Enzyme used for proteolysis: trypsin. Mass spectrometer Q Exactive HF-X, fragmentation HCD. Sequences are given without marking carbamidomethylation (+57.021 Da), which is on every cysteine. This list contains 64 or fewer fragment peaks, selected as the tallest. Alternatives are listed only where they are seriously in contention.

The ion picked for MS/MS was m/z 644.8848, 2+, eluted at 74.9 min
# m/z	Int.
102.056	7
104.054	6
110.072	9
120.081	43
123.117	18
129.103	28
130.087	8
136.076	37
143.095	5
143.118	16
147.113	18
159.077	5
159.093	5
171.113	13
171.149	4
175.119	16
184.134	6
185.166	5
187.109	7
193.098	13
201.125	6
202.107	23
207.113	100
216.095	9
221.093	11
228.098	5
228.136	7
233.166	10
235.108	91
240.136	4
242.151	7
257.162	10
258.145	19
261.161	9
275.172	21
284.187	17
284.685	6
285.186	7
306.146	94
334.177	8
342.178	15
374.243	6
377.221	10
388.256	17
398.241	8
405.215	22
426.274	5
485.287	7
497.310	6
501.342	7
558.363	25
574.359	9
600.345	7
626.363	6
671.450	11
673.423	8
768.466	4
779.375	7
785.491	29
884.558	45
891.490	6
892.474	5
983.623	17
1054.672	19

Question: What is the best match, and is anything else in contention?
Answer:
- AYAVVNLGLIQK, confident, 99%

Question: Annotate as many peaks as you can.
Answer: [(147.11, "y1"), (275.17, "y2"), (388.26, "y3"), (501.34, "y4"), (558.36, "y5"), (671.45, "y6"), (785.49, "y7"), (884.56, "y8"), (983.62, "y9"), (1054.67, "y10"), (235.11, "b2"), (306.15, "b3"), (405.22, "b4"), (129.10, "y1-18"), (130.09, "y1-17"), (257.16, "y2-18"), (258.15, "y2-17"), (768.47, "y7-17"), (207.11, "a2"), (377.22, "a4"), (143.12, "int AV-28"), (171.11, "int AV"), (228.14, "int NL"), (242.15, "int IQ"), (334.18, "int YAV"), (398.24, "int NLGL"), (426.27, "int VVNL"), (136.08, "imm(Y)")]

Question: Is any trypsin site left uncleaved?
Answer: No missed cleavages.

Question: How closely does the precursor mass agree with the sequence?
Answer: The theoretical m/z is 644.8848, which gives an error of 0.0 ppm.

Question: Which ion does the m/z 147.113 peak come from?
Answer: You are looking at y1 at m/z 147.113, which corresponds to the last residue (K), charge 1+.

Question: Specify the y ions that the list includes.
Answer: y1, y2, y3, y4, y5, y6, y7, y8, y9 and y10.